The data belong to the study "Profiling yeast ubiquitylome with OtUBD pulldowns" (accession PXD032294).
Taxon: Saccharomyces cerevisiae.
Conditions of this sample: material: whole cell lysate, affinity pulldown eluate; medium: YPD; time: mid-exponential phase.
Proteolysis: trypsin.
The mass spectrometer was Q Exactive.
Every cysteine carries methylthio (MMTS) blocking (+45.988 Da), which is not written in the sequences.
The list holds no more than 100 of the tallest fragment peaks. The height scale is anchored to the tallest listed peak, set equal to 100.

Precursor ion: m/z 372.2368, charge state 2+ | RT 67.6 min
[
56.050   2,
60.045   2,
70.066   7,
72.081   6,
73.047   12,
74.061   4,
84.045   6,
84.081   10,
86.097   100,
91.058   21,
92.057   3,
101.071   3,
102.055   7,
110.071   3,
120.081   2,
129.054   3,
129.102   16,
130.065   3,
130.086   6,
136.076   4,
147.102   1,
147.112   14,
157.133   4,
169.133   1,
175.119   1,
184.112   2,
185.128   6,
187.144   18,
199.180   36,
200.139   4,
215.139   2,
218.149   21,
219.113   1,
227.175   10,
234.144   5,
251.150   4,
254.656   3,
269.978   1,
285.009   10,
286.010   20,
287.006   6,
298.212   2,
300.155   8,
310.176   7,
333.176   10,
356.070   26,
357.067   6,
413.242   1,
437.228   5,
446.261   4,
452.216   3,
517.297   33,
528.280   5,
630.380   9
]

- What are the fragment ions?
  147.112 y1 | 218.149 y2 | 333.176 y3 | 446.261 y4 | 517.297 y5 | 630.380 y6 | 227.175 b2 | 298.212 b3 | 129.102 y1-H2O | 130.086 y1-NH3 | 200.139 y2-H2O | 199.180 a2 | 157.133 int. LA-CO | 185.128 int. LA | 300.155 int. ALD | 413.242 int. LALD | 84.081 K-NH3 immonium | 86.097 L/I immonium

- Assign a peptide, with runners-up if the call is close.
  - LLALDAK (confidence 99%)

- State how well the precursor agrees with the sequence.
  The mass error is +0.2 ppm, as the calculated m/z is 372.2367.